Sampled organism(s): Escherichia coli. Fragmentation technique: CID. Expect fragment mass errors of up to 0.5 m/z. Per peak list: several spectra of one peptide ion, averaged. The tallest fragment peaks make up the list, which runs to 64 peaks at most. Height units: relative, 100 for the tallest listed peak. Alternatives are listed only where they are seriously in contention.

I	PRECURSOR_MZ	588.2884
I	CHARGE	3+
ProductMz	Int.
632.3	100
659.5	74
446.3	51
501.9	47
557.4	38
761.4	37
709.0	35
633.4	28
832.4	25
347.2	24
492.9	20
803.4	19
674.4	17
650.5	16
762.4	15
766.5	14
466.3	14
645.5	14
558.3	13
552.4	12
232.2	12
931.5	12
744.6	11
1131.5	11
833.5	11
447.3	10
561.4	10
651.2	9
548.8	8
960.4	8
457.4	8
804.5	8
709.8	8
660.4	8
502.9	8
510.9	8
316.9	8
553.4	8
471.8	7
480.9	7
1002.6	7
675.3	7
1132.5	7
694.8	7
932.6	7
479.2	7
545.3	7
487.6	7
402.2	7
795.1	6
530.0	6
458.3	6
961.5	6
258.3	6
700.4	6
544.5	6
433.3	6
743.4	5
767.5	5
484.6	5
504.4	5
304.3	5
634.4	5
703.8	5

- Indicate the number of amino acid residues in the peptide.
  Residue count: 14.

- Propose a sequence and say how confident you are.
  FREQLEQAEWVDGR (confidence 99%)

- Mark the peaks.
  y(2)	232.2
y(3)	347.2
y(4)	446.3
y(5)	632.3
y(6)	761.4
y(7)	832.4
y(8)	960.4
y(8)++	480.9
y(9)++	545.3
b(2)	304.3
b(3)	433.3
b(4)	561.4
b(5)	674.4
b(6)	803.4
b(6)++	402.2
b(7)	931.5
b(7)++	466.3
b(8)	1002.6
b(8)++	501.9
b(9)	1131.5
b(10)++	659.5
b(11)++	709.0
b(12)++	766.5
b(13)++	795.1
y(6)-H2O	743.4
y(8)-H2O++	471.8
b(7)-H2O++	457.4
b(8)-H2O++	492.9
b(9)-H2O++	557.4
b(10)-H2O++	650.5
y(4) 13C	447.3
y(5) 13C	633.4
b(5) 13C	675.3
y(6) 13C	762.4
b(6) 13C	804.5
y(7) 13C	833.5
b(7) 13C	932.6
y(8) 13C	961.5
b(9) 13C	1132.5